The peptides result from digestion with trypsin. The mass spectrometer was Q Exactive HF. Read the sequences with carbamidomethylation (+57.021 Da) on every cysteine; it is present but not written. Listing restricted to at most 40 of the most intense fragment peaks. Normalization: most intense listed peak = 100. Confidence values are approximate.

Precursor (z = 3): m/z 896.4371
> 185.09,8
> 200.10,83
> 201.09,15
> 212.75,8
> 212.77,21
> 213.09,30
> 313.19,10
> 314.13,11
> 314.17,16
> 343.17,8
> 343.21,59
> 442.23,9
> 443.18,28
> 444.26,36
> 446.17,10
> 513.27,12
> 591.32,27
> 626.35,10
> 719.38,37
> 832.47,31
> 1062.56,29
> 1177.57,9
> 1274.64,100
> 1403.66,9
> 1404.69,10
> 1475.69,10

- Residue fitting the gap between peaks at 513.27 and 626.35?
  That is a gap of 113.08, so it matches leucine or isoleucine (L/I) (residue mass 113.08).

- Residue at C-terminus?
  R, that is, arginine.

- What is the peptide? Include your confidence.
  AQIEALGSWDAAAEPDTEIQFTPAR
Certainty: 0.99
Also possible: none close

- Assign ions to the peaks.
  185.09 -> int. PD-CO, 200.10 -> b2, 201.09 -> int. EA, 213.09 -> int. PD, 313.19 -> b3, 314.13 -> int. PDT, 314.17 -> int. IEA, 343.21 -> y3, 442.23 -> b4, 443.18 -> int. EPDT, 444.26 -> y4, 446.17 -> int. GSWD, 513.27 -> b5, 591.32 -> y5, 626.35 -> b6, 719.38 -> y6, 832.47 -> y7, 1062.56 -> y9, 1177.57 -> y10, 1274.64 -> y11, 1403.66 -> y12

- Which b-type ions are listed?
  b2, b3, b4, b5 and b6.